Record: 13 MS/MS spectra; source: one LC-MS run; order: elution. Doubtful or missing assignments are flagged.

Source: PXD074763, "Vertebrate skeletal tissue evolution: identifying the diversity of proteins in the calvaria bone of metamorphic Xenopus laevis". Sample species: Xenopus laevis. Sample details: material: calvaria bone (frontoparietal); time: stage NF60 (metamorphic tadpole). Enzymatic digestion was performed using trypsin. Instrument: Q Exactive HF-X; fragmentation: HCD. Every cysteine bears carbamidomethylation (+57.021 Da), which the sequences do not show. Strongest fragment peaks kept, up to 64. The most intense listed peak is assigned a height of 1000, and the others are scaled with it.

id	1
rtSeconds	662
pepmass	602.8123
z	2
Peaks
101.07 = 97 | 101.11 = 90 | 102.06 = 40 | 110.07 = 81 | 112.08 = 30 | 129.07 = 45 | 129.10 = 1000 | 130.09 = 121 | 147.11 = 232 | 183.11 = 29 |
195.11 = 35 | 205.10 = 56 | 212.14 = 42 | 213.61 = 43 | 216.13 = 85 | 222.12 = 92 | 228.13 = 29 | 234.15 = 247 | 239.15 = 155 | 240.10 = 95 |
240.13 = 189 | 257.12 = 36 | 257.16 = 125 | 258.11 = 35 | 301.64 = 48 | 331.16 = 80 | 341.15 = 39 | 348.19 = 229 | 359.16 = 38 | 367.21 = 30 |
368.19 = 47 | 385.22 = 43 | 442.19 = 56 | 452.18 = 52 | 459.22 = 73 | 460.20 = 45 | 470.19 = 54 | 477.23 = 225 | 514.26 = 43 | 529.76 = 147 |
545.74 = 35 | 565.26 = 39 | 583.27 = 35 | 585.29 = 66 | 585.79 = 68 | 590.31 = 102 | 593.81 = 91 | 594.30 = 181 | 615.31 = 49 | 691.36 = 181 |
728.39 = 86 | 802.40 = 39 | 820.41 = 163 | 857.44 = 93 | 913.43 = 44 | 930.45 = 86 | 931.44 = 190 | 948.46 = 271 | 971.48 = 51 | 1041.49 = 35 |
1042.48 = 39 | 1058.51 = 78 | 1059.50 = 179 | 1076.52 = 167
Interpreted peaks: 147.11: y1, 234.15: y2, 348.19: y3, 477.23: y4, 590.31: y5, 691.36: y6, 820.41: y7, 948.46: y8, 1076.52: y9, 257.16: b2, 385.22: b3, 514.26: b4, 615.31: b5, 728.39: b6, 857.44: b7, 971.48: b8, 1058.51: b9, 529.76: b9²⁺, 129.10: y1-H2O, 130.09: y1-NH3, 216.13: y2-H2O, 331.16: y3-NH3, 459.22: y4-H2O, 460.20: y4-NH3, 802.40: y7-H2O, 930.45: y8-H2O, 931.44: y8-NH3, 1059.50: y9-NH3, 239.15: b2-H2O, 240.13: b2-NH3, 367.21: b3-H2O, 368.19: b3-NH3, 1041.49: b9-NH3, 101.11: a1, 593.81: precursor-H2O²⁺, 594.30: precursor-NH3²⁺, 240.10: internal QE-H2O, 257.12: internal QQ, 258.11: internal QE, 341.15: internal QET-H2O, 359.16: internal QET, 101.07: imm. Q, 102.06: imm. E
Candidates:
  KQQETIENSK (very high)

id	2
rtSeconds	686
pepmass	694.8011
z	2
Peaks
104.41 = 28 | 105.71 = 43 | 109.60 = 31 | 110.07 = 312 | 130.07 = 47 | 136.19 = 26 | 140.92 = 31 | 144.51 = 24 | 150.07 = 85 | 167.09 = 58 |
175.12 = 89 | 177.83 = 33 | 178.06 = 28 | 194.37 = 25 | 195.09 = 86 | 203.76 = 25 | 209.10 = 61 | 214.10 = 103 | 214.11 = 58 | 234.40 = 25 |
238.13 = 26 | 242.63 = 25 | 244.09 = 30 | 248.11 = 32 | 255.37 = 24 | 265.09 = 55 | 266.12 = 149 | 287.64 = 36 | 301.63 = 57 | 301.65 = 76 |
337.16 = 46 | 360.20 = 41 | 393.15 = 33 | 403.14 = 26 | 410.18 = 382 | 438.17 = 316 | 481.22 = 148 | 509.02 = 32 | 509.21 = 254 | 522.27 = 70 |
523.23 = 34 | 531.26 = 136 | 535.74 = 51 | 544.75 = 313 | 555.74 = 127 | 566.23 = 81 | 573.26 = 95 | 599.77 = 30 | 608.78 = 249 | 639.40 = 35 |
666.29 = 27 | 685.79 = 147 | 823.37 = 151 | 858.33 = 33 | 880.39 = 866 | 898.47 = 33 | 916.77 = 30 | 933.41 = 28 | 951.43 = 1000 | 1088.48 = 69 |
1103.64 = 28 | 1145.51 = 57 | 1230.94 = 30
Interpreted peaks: 175.12: y1, 360.20: y3, 531.26: y5, 823.37: y7, 880.39: y8, 951.43: y9, 1088.48: y10, 544.75: y10²⁺, 1145.51: y11, 573.26: y11²⁺, 608.78: y12²⁺, 666.29: y13²⁺, 244.09: b3, 438.17: b5, 509.21: b6, 566.23: b7, 858.33: b9, 933.41: y9-H2O, 535.74: y10-H2O²⁺, 599.77: y12-H2O²⁺, 410.18: a5, 481.22: a6, 685.79: precursor-H2O²⁺, 167.09: internal GH-CO, 195.09: internal GH, 209.10: internal HA, 266.12: internal AGH, 337.16: internal AGHA, 110.07: imm. H
Candidates:
  GDAGHAGEYGNQGR (very high)

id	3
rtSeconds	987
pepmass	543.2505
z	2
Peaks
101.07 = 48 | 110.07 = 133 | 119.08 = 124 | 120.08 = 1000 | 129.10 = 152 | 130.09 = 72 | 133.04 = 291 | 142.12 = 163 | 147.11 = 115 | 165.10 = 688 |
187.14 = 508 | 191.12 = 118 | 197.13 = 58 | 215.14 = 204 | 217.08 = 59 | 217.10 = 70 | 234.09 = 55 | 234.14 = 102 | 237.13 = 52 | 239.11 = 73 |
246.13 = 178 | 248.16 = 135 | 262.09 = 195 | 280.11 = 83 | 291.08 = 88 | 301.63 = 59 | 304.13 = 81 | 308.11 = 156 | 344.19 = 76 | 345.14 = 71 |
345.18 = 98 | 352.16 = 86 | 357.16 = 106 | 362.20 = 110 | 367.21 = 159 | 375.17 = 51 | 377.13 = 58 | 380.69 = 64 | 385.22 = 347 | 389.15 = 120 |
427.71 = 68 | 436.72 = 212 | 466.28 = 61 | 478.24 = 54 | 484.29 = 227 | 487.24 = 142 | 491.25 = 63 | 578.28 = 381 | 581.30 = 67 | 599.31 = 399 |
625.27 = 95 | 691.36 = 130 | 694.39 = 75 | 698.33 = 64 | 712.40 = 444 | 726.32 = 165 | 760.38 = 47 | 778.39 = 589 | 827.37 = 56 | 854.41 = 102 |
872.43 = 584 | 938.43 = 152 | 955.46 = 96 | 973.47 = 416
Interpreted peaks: 147.11: y1, 234.14: y2, 362.20: y3, 491.25: y4, 246.13: y4²⁺, 578.28: y5, 691.36: y6, 778.39: y7, 938.43: y8, 308.11: b2, 129.10: y1-H2O, 130.09: y1-NH3, 344.19: y3-H2O, 345.18: y3-NH3, 760.38: y7-H2O, 380.69: y7-H2O²⁺, 377.13: b3-H2O, 280.11: a2, 345.14: internal SEQ, 101.07: imm. Q, 120.08: imm. F, 133.04: imm. C(cam)
Candidates:
  FCSISEQSK (very high)
Looks chimeric with: ITCIDVHTK (2+, m/z 543.78): 215.14: b2, 248.16: y2, 375.17: b3, 385.22: y3, 484.29: y4, 599.31: y5, 712.40: y6, 872.43: y7, 973.47: y8

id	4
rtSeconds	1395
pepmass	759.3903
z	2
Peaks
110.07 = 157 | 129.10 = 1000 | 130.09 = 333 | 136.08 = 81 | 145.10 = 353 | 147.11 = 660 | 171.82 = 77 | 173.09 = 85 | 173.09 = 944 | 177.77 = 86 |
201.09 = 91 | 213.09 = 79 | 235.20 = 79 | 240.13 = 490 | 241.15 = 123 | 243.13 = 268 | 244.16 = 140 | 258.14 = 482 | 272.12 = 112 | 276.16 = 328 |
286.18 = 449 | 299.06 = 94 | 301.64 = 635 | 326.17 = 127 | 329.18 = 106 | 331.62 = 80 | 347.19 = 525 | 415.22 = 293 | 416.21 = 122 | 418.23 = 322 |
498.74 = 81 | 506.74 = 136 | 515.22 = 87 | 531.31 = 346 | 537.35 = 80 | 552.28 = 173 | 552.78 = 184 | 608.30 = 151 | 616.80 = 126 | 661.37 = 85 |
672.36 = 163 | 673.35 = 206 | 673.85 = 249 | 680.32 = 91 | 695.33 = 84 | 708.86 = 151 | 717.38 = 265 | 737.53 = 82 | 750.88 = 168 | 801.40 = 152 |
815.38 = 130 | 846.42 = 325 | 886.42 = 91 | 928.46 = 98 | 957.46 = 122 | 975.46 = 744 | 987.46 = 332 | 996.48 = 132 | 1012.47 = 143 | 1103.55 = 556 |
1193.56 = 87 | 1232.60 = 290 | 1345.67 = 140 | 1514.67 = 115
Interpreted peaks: 147.11: y1, 276.16: y2, 347.19: y3, 418.23: y4, 531.31: y5, 717.38: y7, 846.42: y8, 975.46: y9, 1103.55: y10, 552.28: y10²⁺, 1232.60: y11, 616.80: y11²⁺, 1345.67: y12, 673.35: y12²⁺, 708.86: y13²⁺, 173.09: b2, 286.18: b3, 415.22: b4, 672.36: b6, 801.40: b7, 987.46: b9, 129.10: y1-H2O, 130.09: y1-NH3, 258.14: y2-H2O, 329.18: y3-H2O, 957.46: y9-H2O, 145.10: a2, 750.88: precursor-NH3²⁺, 201.09: internal EA, 243.13: internal LE, 272.12: internal AAE, 552.78: y10²⁺ 13C, 673.85: y12²⁺ 13C
Candidates:
  TALEKEEADIAAEK (very high)

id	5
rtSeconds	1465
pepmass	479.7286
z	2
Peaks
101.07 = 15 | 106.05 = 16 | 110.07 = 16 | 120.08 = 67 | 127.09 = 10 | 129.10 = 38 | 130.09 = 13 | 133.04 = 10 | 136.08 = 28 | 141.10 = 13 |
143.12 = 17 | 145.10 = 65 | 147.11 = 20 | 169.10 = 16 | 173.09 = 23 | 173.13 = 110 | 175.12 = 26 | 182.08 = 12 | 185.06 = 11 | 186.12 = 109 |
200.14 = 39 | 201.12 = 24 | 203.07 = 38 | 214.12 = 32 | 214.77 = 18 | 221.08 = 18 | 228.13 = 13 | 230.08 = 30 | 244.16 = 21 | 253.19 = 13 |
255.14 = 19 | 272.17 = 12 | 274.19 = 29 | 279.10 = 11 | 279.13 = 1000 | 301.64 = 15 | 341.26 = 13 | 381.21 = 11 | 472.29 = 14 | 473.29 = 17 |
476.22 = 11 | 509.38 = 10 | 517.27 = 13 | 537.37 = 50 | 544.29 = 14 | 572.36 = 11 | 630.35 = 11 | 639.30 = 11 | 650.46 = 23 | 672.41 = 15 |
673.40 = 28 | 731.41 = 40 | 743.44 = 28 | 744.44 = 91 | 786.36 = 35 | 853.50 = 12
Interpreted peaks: 147.11: y1, 381.21: y3, 639.30: y5, 786.36: y6, 173.09: b2, 129.10: y1-H2O, 130.09: y1-NH3, 145.10: a2, 120.08: imm. F
Candidates:
  TAFEESFK (high)

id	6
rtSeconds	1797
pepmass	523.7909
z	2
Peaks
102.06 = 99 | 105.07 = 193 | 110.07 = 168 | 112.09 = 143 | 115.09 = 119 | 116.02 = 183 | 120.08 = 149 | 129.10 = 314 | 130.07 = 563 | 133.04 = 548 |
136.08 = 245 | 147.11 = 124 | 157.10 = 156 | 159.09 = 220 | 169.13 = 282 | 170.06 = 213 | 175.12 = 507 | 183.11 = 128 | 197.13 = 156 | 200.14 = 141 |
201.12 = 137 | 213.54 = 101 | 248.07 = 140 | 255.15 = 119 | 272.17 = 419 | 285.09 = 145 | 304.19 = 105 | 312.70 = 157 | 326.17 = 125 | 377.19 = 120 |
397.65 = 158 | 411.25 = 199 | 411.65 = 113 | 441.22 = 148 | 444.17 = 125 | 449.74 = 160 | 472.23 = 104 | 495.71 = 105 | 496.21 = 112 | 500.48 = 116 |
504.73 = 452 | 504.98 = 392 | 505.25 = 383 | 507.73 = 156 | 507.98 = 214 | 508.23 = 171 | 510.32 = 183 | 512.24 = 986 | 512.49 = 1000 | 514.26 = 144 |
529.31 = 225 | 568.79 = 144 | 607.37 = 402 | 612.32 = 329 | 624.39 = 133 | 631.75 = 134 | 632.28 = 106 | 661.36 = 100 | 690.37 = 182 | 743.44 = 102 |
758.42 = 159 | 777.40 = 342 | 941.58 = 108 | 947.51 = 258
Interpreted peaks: 147.11: y1, 690.37: y6, 777.40: y7, 947.51: y9, 157.10: b2, 129.10: a2, 102.06: imm. E
Candidates:
  VGLSSLDVEK (high)

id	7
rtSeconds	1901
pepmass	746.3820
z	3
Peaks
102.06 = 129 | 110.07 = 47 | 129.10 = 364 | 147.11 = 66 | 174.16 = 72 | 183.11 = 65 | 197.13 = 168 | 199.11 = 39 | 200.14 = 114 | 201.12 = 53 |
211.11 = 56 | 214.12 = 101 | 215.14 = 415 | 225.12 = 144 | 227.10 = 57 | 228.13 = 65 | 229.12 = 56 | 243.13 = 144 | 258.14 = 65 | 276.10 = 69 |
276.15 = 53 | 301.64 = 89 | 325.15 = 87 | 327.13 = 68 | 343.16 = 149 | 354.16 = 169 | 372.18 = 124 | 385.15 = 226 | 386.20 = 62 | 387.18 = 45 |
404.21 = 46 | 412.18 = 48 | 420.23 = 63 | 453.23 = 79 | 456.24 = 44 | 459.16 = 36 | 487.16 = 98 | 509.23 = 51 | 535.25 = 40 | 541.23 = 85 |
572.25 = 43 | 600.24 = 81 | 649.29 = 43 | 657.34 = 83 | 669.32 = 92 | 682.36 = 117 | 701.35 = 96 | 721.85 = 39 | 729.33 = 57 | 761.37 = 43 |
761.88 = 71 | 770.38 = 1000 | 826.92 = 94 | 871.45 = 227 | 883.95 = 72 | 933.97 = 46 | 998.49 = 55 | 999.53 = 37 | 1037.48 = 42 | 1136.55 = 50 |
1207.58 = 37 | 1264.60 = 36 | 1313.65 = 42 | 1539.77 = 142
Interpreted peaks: 147.11: y1, 276.15: y2, 404.21: y3, 871.45: y8, 999.53: y9, 1313.65: y12, 657.34: y12²⁺, 721.85: y13²⁺, 1539.77: y14, 770.38: y14²⁺, 826.92: y15²⁺, 883.95: y16²⁺, 243.13: b2, 372.18: b3, 129.10: y1-H2O, 258.14: y2-H2O, 386.20: y3-H2O, 387.18: y3-NH3, 761.37: y14-H2O²⁺, 761.88: y14-NH3²⁺, 225.12: b2-H2O, 354.16: b3-H2O, 453.23: b4-H2O, 102.06: a1, 215.14: a2, 199.11: internal PE-CO, 200.14: internal NI-CO, 201.12: internal EV-CO, 211.11: internal EV-H2O, 214.12: internal VN, 227.10: internal PE, 228.13: internal NI, 229.12: internal EV, 325.15: internal EVN-H2O, 343.16: internal EVN, 412.18: internal PEGQ, 456.24: internal IEVN, 541.23: internal PEGQE, 669.32: internal PEGQEK
Candidates:
  EIEVNIPEGQEKPEAAVQEK (very high)

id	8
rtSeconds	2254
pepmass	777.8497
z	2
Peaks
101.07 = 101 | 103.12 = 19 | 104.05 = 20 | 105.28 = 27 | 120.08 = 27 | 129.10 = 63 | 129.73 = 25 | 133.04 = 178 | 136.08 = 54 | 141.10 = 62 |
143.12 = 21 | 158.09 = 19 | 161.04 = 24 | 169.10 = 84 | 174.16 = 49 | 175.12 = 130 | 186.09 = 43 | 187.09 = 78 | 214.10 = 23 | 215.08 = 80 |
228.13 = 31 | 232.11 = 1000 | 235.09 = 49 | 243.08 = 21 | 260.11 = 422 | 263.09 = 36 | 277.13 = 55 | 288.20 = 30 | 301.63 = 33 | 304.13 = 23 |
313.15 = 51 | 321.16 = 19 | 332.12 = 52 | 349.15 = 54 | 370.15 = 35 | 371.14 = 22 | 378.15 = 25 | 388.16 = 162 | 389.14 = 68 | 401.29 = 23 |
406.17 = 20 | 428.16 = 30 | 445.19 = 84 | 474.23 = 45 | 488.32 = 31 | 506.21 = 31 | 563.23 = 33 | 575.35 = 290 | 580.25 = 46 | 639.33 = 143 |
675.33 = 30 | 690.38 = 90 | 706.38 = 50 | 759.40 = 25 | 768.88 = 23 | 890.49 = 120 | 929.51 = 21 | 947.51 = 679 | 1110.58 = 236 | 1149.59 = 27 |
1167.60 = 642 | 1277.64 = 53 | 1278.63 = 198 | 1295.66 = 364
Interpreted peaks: 675.33: y6, 263.09: b2, 129.10: y1-H2O, 235.09: a2, 101.07: imm. Q, 104.05: imm. M, 120.08: imm. F
Candidates:
  MMFDQNIEDVQGK (low)

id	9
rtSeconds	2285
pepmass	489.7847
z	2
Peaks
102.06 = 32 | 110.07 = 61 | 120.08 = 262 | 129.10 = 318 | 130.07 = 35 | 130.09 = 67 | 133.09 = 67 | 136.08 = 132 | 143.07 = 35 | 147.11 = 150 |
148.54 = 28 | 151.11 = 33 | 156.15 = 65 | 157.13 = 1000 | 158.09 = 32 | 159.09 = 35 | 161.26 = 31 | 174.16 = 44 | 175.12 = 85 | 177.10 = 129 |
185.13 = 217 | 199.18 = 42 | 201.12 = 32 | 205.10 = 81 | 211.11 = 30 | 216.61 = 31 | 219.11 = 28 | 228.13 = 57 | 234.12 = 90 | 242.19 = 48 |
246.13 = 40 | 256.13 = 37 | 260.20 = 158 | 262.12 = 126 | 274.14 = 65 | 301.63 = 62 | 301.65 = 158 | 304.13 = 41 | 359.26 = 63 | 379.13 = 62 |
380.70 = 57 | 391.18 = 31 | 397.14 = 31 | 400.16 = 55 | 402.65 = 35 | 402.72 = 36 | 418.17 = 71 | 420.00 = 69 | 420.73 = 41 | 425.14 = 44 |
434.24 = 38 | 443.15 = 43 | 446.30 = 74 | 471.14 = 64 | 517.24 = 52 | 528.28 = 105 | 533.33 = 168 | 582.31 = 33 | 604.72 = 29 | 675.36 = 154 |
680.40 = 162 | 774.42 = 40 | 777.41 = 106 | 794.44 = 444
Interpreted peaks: 147.11: y1, 260.20: y2, 359.26: y3, 446.30: y4, 533.33: y5, 680.40: y6, 794.44: y7, 185.13: b2, 129.10: y1-H2O, 130.09: y1-NH3, 242.19: y2-H2O, 777.41: y7-NH3, 157.13: a2, 228.13: internal LN, 234.12: internal NF-CO, 256.13: internal SSV-H2O, 262.12: internal NF, 274.14: internal SSV, 120.08: imm. F
Candidates:
  ALNFSSVLK (very high)

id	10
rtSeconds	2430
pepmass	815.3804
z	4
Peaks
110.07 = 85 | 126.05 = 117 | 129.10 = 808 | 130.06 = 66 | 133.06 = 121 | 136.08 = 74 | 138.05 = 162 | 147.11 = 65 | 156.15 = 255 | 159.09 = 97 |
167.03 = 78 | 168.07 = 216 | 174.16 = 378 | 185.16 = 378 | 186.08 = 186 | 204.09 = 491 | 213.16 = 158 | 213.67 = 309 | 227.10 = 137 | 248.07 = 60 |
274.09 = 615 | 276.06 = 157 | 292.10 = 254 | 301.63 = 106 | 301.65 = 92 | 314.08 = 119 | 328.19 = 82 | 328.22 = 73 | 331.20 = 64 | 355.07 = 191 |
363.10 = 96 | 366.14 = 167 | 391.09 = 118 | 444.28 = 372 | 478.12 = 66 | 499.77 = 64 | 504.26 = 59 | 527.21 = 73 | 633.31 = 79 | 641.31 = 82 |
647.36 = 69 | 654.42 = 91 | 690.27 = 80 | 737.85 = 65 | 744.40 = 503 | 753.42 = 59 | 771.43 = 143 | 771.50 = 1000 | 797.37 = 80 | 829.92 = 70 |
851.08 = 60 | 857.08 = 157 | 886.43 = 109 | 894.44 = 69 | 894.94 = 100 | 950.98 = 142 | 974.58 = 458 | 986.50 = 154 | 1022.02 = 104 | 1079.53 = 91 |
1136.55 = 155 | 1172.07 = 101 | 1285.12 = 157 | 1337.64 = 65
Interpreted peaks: 147.11: y1, 504.26: y4, 641.31: y5, 1337.64: y11, 737.85: y12²⁺, 829.92: y14²⁺, 894.44: y15²⁺, 950.98: y16²⁺, 986.50: y17²⁺, 1022.02: y18²⁺, 1079.53: y19²⁺, 1136.55: y20²⁺, 1172.07: y21²⁺, 1285.12: y23²⁺, 857.08: y23³⁺, 213.16: b2, 328.19: b3, 690.27: b6, 129.10: y1-H2O, 185.16: a2, 363.10: internal CDS, 391.09: internal DCD, 478.12: internal DCDS, 527.21: internal PEAND, 110.07: imm. H, 136.08: imm. Y, 894.94: y15²⁺ 13C
Candidates:
  IVDCDSPEANDAALEALHFINANHHHGYK (very high)

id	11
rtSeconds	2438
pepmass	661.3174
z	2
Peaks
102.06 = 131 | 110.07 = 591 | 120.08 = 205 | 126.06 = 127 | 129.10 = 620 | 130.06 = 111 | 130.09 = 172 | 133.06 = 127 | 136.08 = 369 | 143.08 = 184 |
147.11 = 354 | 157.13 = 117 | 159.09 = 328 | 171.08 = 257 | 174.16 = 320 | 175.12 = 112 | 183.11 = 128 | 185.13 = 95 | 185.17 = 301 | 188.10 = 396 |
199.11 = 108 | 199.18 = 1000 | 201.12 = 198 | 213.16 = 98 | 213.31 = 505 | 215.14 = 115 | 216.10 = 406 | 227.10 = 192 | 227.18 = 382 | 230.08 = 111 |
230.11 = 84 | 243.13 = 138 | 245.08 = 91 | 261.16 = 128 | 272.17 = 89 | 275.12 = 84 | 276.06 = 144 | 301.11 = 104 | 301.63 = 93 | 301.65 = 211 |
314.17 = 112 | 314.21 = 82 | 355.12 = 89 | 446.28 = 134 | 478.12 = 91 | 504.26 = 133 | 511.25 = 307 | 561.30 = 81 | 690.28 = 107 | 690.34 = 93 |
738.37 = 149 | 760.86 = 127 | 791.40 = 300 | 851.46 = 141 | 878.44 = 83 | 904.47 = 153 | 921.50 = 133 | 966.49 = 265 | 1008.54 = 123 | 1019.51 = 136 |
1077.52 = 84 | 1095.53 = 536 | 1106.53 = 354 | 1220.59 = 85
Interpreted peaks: 147.11: y1, 446.28: y3, 561.30: y4, 690.34: y5, 791.40: y6, 904.47: y7, 1019.51: y8, 1106.53: y9, 216.10: b2, 129.10: y1-H2O, 130.09: y1-NH3, 188.10: a2, 102.06: imm. E, 159.09: imm. W
Candidates:
  NTSDLTEDWLK (very high)

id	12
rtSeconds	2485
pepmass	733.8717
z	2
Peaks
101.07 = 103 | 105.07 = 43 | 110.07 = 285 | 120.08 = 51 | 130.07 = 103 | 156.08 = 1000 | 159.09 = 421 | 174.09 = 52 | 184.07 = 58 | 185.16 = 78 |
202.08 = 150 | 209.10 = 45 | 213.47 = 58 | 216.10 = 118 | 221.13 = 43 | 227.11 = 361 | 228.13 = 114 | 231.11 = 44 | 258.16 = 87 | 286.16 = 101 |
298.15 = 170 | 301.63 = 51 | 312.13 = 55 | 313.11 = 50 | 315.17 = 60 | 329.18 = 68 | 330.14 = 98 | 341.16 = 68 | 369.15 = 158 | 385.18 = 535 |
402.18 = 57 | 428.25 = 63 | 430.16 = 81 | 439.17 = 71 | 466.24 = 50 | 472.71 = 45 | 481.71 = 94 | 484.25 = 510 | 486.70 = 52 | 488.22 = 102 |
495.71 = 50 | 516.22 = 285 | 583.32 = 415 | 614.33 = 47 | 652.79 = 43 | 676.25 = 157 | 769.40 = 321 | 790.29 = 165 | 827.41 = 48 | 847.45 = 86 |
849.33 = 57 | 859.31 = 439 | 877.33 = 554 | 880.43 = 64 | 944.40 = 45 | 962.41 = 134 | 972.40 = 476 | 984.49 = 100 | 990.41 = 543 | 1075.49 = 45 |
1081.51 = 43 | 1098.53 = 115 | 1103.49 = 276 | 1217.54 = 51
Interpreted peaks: 847.45: y8, 231.11: b2-H2O, 1075.49: b10-H2O, 221.13: a2, 120.08: imm. F
Candidates:
  FTEEISALSDNLK (low)

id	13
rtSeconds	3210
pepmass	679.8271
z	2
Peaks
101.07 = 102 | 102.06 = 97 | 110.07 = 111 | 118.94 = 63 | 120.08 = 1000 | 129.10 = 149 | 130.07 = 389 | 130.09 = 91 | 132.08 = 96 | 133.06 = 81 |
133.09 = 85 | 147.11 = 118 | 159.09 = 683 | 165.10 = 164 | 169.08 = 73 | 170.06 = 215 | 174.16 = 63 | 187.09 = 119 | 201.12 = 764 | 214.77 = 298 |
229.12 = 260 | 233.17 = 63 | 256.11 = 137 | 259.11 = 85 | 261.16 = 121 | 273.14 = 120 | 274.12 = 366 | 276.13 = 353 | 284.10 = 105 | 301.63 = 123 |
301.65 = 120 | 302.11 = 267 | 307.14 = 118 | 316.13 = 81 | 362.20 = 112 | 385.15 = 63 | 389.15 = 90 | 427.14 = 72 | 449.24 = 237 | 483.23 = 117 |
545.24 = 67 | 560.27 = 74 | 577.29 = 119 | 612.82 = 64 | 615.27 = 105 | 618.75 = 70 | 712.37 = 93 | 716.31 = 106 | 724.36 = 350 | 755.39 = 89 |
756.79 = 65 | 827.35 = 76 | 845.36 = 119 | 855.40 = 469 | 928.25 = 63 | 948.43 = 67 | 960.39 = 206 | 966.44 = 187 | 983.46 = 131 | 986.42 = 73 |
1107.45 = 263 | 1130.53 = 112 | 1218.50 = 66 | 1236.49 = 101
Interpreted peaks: 147.11: y1, 261.16: y3, 362.20: y4, 449.24: y5, 577.29: y6, 724.36: y7, 855.40: y8, 983.46: y9, 1130.53: y10, 229.12: b2, 129.10: y1-H2O, 130.09: y1-NH3, 560.27: y6-NH3, 966.44: y9-NH3, 483.23: y9-H2O²⁺, 201.12: a2, 101.07: imm. Q, 120.08: imm. F
Candidates:
  DIFQMFQSTGGK (very high)